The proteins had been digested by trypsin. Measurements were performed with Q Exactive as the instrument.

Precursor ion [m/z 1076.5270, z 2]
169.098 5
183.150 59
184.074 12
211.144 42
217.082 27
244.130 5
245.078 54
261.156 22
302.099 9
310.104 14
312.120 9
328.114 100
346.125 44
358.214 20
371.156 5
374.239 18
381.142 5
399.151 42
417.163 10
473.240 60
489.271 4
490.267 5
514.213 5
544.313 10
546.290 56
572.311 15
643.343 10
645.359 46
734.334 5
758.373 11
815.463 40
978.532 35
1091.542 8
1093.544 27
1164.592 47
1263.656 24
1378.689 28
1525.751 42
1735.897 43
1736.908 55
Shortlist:
- DETAPIFDVADYGIVGDLNK, 99%
Modified residues: none
Formula: C96H146N22O34
Calculated mass: 2151.0372 Da
Precursor mass error: +1.1 ppm
Intensity explained: 91%
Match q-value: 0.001
Measured neutral mass: 2151.039 Da
Identified fragments: b3-H2O at 328.11, internal PIFD at 473.24, internal PI-CO at 183.15, y5 at 546.29, y16 isotope at 1736.91, b2 at 245.08, y11 at 1164.59, y6 at 645.36, b3 at 346.13, y16 at 1735.90, b4-H2O at 399.15, internal PI at 211.14, y14 at 1525.75, y8 at 815.46, y9 at 978.53, y13 at 1378.69, y10 at 1093.54, a2 at 217.08, y12 at 1263.66, y2 at 261.16, internal PIF at 358.21, y3 at 374.24, internal PIFDV at 572.31, b4 at 417.16, internal PIFDVA at 643.34, y2-NH3 at 244.13, b5 at 514.21, internal AP at 169.10, y4 at 489.27